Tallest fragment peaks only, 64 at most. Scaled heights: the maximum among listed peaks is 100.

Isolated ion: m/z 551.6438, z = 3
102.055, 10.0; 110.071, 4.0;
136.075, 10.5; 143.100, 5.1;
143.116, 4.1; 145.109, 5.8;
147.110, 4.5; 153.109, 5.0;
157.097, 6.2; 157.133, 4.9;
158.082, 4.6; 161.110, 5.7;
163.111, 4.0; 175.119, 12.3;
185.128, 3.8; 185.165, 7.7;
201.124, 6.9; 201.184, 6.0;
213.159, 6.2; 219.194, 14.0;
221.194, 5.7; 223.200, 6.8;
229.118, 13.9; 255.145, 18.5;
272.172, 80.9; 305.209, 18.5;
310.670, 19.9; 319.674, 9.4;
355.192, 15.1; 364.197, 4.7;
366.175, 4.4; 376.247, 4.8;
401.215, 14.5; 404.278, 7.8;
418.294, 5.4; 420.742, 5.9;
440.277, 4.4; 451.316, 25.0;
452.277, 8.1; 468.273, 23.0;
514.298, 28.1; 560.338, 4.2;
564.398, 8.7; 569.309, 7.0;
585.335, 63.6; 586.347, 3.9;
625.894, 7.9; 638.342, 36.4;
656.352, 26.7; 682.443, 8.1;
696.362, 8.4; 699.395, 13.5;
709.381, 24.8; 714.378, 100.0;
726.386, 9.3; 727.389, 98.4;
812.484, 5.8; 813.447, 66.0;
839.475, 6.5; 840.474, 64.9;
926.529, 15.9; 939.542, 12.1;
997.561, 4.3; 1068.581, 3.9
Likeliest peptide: [+304.2054]-YTSAIVEALEPR
Conf.: near certain
Intensity explained: 75%
Backbone bonds with an ion: 10 of 11
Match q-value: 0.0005
Protein: Uncharacterized protein (PTTT1_LOCUS50149, A0A8J9XCI6)
Residues: 160-171
Species: Phaeodactylum tricornutum
Explained peaks:
- y1, 175.119
- y2, 272.172
- y3, 401.215
- y4, 514.298
- y5, 585.335
- y6, 714.378
- y7, 813.447
- y8, 926.529
- y9, 997.561
- b1, 468.273
- b3, 656.352
- b4, 727.389
- b5, 840.474
- b6, 939.542
- b7, 1068.581
- y2-NH3, 255.145
- y6-H2O, 696.362
- b3-H2O, 638.342
- b4-H2O, 709.381
- a1, 440.277
- a4, 699.395
- a5, 812.484
- int. AI-CO, 157.133
- int. AI, 185.128
- int. IV-CO, 185.165
- int. VE-CO, 201.124
- int. IV, 213.159
- int. VE, 229.118
- imm. E, 102.055
- imm. Y, 136.075

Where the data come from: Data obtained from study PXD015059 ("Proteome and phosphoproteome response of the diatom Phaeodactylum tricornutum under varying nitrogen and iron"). The analysed material came from Phaeodactylum tricornutum. Conditions of this sample: material: cells. Proteins were digested with trypsin. The mass spectrometer used for acquisition was LTQ Orbitrap Velos.